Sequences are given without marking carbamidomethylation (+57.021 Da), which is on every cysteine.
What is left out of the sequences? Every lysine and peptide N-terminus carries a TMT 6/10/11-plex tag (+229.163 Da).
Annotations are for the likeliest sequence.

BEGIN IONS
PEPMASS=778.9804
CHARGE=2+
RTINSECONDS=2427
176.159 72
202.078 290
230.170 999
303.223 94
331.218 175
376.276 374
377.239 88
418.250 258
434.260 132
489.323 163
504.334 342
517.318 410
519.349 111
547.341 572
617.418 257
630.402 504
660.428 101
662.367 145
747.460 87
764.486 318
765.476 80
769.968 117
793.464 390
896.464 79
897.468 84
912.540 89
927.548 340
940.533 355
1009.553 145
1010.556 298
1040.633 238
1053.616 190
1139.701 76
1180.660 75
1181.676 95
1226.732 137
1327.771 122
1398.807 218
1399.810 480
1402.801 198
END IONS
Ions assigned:
376.276	y1
504.334	y2
617.418	y3
764.486	y4
927.548	y5
1040.633	y6
1139.701	y7
1226.732	y8
331.218	b1
418.250	b2
517.318	b3
630.402	b4
793.464	b5
940.533	b6
1053.616	b7
1181.676	b8
747.460	y4-NH3
303.223	a1
489.323	a3
912.540	a6
769.968	p-H2O++
230.170	intact tag
First choice: TSVLYFIQK - probable
Formula: C69[13C]8H123N13[15N]2O18
Calculated mass: 1555.9380 Da
Error: +5.3 ppm
Explained intensity: 65%
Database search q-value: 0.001
Neutral mass: 1555.946 Da

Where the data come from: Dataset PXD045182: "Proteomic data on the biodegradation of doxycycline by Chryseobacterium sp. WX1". Sample organism: Chryseobacterium sp. P567. Digested with trypsin. Instrument = Orbitrap Exploris 480; fragmentation = HCD.